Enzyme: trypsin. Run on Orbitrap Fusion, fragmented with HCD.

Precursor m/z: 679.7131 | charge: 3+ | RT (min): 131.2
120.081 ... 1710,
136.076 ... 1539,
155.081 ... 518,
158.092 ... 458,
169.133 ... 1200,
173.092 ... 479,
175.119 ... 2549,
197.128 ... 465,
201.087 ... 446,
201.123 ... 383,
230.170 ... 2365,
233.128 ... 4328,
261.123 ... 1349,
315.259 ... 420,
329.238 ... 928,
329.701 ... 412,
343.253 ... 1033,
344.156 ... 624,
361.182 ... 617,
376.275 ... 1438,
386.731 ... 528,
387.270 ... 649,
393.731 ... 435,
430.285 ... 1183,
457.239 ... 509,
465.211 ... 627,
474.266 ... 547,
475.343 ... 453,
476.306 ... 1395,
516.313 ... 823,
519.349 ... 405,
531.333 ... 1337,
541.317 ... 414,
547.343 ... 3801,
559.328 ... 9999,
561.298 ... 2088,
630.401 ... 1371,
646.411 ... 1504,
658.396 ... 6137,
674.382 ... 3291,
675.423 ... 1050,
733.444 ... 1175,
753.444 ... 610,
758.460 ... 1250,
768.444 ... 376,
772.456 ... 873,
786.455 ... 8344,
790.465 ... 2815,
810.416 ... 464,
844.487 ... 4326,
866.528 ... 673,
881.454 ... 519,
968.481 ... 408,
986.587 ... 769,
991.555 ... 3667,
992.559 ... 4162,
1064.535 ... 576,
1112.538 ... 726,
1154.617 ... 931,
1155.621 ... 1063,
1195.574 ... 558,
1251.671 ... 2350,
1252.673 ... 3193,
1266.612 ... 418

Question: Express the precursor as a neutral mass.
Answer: A neutral mass of 2036.117 Da follows from (m/z − 1.00728) × 3.

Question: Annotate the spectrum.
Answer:
imm F: 120.081
imm Y: 136.076
y1-17: 158.092
y1: 175.119
int LS: 201.123
whole tag: 230.170
int PY-28: 233.128
int PY: 261.123
a1: 315.259
b1: 343.253
y3-17: 344.156
y3: 361.182
b2: 430.285
y4-17: 457.239
int PYFG: 465.211
y4: 474.266
a3: 531.333
b3-18: 541.317
b3: 559.328
y5: 561.298
a4: 630.401
b4: 658.396
y6: 674.382
a5: 758.460
b5-18: 768.444
b5: 786.455
y8: 844.487
y9: 991.555
y9 isotope: 992.559
y10: 1154.617
y10 isotope: 1155.621
y11: 1251.671
y11 isotope: 1252.673

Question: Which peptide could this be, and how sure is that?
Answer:
#1 [+229.1629]-LSEVQPYFGILSLGER, probability 0.99

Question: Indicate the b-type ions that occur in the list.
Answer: b1, b2, b3, b4 and b5.